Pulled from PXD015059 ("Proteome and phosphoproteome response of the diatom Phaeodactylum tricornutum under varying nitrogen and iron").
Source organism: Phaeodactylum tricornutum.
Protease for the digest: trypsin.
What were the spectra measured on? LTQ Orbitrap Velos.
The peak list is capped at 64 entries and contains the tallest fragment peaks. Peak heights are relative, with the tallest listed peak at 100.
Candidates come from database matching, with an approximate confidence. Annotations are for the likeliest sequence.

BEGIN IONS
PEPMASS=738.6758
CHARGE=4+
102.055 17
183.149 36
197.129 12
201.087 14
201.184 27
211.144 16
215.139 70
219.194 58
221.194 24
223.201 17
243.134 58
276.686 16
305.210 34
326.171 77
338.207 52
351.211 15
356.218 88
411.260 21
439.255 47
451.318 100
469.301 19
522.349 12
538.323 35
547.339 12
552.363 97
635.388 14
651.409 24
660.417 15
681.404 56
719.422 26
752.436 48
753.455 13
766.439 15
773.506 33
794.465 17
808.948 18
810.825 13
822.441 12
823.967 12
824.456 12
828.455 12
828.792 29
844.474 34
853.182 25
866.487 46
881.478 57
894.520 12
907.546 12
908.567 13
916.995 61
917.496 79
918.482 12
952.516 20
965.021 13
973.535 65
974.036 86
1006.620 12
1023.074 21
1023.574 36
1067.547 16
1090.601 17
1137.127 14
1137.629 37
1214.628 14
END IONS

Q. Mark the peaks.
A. y(1) = 451.318, y(2) = 552.363, y(2)++ = 276.686, y(3) = 681.404, y(4) = 752.436, y(5) = 881.478, y(6) = 952.516, y(7) = 1067.547, y(8) = 1214.628, y(9)++ = 823.967, y(11)++ = 916.995, y(12)++ = 973.535, y(13)++ = 1023.074, y(15)++ = 1137.127, y(17)+++ = 828.455, b(2) = 243.134, b(3) = 356.218, b(4) = 469.301, b(7) = 794.465, b(8) = 907.546, b(9) = 1006.620, y(12)-NH3++ = 965.021, b(3)-H2O = 338.207, a(1) = 102.055, a(2) = 215.139, int(LP-CO) = 183.149, int(AE) = 201.087, int(LP) = 211.144, int(PID) = 326.171, int(LPID) = 439.255, int(PIDIV) = 538.323, int(PIDIVI) = 651.409, int(ADK(itraq8)F) = 766.439, whole tag = 305.210, y(17)+++ M+1 = 828.792, y(11)++ M+1 = 917.496, y(12)++ M+1 = 974.036, y(13)++ M+1 = 1023.574

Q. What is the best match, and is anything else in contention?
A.
1. EILLPIDIVIADK(itraq8)FDAEAETK(itraq8) (99%)

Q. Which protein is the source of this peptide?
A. Phosphoglycerate kinase (PGK1, Q9M7P7), residues 303 to 323.

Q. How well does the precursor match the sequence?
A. m/z (calc) = 738.6755; error = +0.4 ppm.

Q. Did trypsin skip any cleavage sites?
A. The count is 1, after K13.

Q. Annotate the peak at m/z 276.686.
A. At m/z 276.686: y(2)++, corresponding to the last 2 residues (TK), charge 2+.